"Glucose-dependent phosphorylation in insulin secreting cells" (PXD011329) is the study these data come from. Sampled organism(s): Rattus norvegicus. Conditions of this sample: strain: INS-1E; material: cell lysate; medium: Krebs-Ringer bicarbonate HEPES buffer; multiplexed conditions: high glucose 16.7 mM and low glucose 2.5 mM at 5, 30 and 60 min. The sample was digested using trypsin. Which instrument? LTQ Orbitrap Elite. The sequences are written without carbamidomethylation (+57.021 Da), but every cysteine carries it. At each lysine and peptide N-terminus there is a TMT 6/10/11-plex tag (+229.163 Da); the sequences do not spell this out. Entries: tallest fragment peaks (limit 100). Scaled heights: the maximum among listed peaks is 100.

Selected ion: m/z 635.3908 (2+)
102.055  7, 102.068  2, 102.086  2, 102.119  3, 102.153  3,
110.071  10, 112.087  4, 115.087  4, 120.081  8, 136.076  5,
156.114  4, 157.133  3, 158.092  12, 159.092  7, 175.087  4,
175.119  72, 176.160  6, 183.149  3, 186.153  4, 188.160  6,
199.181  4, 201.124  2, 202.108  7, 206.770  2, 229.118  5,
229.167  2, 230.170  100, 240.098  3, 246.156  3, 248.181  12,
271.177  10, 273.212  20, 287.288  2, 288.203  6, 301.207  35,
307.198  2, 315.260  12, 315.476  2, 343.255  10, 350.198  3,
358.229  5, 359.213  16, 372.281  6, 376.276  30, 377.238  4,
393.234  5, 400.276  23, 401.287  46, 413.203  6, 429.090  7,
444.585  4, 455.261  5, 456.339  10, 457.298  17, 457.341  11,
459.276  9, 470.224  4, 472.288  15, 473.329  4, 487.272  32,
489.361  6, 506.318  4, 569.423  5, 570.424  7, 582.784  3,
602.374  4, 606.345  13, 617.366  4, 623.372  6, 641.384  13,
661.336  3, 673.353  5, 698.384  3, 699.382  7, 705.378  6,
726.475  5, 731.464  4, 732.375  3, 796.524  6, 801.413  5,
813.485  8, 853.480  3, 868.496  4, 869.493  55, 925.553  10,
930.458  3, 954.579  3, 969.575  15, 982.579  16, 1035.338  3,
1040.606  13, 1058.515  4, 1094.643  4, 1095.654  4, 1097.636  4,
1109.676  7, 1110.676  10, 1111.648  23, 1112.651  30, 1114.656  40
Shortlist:
1. AVGPSLDLLR	99%
Chemical formula: C54[13C]4H101N14[15N]O16
Monoisotopic mass: 1268.7655 Da
Precursor mass error: +1.2 ppm
Matched intensity: 46%
Bonds covered: 7 of 9
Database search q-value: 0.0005
Annotation: imm R-NH3 = 112.087 | y1-NH3 = 158.092 | y1 = 175.119 | intact tag = 230.170 | y2-NH3 = 271.177 | a1 = 273.212 | y2 = 288.203 | b1 = 301.207 | a2 = 372.281 | b2 = 400.276 | y3 = 401.287 | int PSLD = 413.203 | b3 = 457.298 | b5-H2O = 623.372 | b5 = 641.384 | y7 = 813.485 | y8-NH3 = 853.480 | b7 = 869.493 | a8 = 954.579 | y9 = 969.575 | b8 = 982.579 | b9 = 1095.654